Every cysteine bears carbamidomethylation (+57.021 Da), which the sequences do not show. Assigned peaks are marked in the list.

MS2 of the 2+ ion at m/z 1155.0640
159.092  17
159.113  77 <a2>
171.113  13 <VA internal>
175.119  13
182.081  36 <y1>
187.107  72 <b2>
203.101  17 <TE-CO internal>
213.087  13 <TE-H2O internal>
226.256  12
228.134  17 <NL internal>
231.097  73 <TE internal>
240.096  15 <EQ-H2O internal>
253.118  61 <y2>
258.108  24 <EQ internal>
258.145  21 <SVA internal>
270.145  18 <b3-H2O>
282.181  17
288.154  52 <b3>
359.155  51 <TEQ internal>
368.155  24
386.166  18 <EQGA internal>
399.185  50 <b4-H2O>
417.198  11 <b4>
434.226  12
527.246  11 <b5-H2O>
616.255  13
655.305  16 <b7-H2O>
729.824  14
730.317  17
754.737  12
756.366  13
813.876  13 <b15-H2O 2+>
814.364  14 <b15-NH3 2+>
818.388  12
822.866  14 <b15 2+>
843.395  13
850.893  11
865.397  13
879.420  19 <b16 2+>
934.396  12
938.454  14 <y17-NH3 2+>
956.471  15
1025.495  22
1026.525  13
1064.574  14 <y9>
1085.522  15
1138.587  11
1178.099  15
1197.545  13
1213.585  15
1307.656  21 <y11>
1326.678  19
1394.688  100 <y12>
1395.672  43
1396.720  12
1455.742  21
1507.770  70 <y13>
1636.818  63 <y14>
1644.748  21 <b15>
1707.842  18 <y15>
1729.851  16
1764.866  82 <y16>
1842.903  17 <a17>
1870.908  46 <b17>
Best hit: SVTEQGAELSNEERNLLSVAY 0.99
Formula: C97H157N27O38
Precursor mass error: -2.1 ppm
Share of listed intensity explained: 72%
Cleavages seen: 15 of 20
Protein: 14-3-3 protein zeta/delta (YWHAZ, P63104)

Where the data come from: The specimen is from Homo sapiens. Recorded for this sample: clinical group: rheumatoid arthritis; material: CD4+ T cells; method: LC-MS/MS Q Exactive. Fragmentation: HCD.